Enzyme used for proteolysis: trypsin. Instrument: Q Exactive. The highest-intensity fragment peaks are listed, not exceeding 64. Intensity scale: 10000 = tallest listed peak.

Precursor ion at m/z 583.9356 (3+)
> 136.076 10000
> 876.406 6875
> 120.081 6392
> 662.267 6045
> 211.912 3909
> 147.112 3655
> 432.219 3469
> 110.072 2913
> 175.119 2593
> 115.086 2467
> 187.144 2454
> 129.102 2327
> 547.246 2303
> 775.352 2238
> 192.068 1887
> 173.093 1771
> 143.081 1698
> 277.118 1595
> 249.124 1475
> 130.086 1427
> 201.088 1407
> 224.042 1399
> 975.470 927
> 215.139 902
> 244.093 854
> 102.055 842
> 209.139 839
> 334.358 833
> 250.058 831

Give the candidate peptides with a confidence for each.
- AAENEM[+15.9949]IVTLDDQER	0.99

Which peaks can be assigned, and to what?
102.055,Imm-E
115.086,a2
143.081,b2
175.119,y1
432.219,y3
547.246,y4
662.267,y5
775.352,y6
876.406,y7
975.470,y8

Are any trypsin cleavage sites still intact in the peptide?
Zero missed sites.

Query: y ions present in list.
y1, y3, y4, y5, y6, y7 and y8.

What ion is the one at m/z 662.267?
It is y5 at m/z 662.267: the last 5 residues (DDQER), charge 1+.

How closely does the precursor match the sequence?
The calculated m/z equals 583.9368; accordingly, the error equals -2.1 ppm.